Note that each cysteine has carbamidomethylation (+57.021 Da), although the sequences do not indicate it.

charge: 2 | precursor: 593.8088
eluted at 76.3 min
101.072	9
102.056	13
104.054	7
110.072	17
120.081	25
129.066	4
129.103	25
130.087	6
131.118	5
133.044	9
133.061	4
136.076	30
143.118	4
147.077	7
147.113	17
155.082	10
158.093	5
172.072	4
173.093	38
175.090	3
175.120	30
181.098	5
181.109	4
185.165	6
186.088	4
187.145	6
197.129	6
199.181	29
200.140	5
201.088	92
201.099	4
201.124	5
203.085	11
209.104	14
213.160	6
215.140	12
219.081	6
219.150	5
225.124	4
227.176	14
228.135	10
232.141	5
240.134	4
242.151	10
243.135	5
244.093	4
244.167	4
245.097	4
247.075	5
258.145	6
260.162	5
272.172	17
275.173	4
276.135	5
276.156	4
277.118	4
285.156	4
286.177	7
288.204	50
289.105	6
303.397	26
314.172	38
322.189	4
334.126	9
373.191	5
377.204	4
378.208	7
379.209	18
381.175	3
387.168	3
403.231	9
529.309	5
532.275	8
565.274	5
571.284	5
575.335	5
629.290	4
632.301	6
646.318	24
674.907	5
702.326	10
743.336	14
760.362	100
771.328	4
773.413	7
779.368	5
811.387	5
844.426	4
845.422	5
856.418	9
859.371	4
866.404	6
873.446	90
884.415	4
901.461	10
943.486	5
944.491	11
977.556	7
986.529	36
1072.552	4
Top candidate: AEILNNEDLR
Confidence: almost certain
Alternative assignments: none close
Modifications: none
Formula: C49H83N15O19
Monoisotopic mass: 1185.5990 Da
Share of listed intensity explained: 54%
Bond coverage: 8 of 9
Termini: one end was not made by the enzyme
Residues whose order the peaks leave open: A1-E2
Marked peaks:
y1 175.120
y2 288.204
y3 403.231
y4 532.275
y5 646.318
y6 760.362
y7 873.446
y8 986.529
b2 201.088
b3 314.172
y1-17 158.093
y5-17 629.290
y6-17 743.336
y7-17 856.418
a2 173.093
a3 286.177
int(IL-28) 199.181
int(LN-28) 200.140
int(EI-28) 215.140
int(EI-18) 225.124
int(IL) 227.176
int(LN) 228.135
int(EI) 243.135
int(NE) 244.093
imm(E) 102.056

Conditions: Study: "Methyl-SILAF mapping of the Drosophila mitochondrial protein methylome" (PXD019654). Source species: Drosophila melanogaster. Protease: trypsin. The spectra were recorded with HCD fragmentation.